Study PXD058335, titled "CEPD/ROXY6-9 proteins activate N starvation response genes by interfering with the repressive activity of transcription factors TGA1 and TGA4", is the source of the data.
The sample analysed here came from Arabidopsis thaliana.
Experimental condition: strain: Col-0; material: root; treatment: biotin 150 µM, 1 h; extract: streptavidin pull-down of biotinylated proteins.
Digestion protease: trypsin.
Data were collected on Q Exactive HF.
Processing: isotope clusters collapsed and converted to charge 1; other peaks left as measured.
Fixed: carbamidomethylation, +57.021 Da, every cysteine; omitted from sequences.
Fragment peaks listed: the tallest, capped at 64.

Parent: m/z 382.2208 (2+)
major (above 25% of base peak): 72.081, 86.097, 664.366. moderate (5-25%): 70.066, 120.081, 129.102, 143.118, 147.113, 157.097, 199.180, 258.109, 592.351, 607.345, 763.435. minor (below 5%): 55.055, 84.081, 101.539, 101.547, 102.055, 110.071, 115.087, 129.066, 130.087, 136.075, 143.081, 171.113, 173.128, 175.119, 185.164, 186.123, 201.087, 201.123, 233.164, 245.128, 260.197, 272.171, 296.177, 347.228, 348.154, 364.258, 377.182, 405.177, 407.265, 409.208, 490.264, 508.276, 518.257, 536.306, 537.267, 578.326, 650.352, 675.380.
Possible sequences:
  VGAEFLK (99%)
Elemental formula: C36H58N8O10
Precursor error: -0.7 ppm
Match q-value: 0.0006
Precursor neutral mass: 762.427 Da
Marked peaks:
y1: 147.11
y2: 260.20
y3: 407.27
y4: 536.31
y5: 607.35
y6: 664.37
b2: 157.10
y1-NH3: 130.09
a2: 129.10
precursor: 763.44
internal-GA: 129.07
internal-AE: 201.09
internal-GAE: 258.11
internal-AEF: 348.15
internal-GAEF: 405.18
immonium V: 72.08
immonium K-NH3: 84.08
immonium L/I: 86.10
immonium E: 102.06
immonium F: 120.08